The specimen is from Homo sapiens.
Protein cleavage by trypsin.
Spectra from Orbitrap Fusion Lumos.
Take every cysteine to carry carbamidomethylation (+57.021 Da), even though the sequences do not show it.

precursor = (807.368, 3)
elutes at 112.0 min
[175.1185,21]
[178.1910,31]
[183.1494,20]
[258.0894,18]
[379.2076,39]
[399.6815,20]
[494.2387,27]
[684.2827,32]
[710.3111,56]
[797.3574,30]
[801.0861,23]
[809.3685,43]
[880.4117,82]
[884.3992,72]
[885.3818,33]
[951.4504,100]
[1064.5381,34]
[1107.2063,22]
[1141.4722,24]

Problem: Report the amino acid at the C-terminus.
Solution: Arginine, symbol R.

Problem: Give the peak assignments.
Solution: y1 +R (175.1185) | y3 +FG (379.2076) | y4 +D (494.2387) | y6 +TD (710.3111) | y7 +V (809.3685) | y8 +A (880.4117) | y9 +A (951.4504) | y10 +L (1064.5381) | b6 (684.2827) | b7 +L (797.3574) | b8 +S (884.3992) | b10 +PC (1141.4722) | internal PC (258.0894)

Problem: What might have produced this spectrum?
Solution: {"HGESICLSPCNTLAAVTDDFGR": 0.99}

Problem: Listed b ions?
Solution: b6, b7, b8 and b10.

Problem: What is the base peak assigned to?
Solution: The ion y9 gives the peak at m/z 951.4504; it corresponds to the last 9 residues (AAVTDDFGR), charge 1+.

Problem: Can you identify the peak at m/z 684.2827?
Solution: That peak, m/z 684.2827, is b6: the first 6 residues (HGESIC), charge 1+.

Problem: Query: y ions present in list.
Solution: y1, y3, y4, y6, y7, y8, y9 and y10.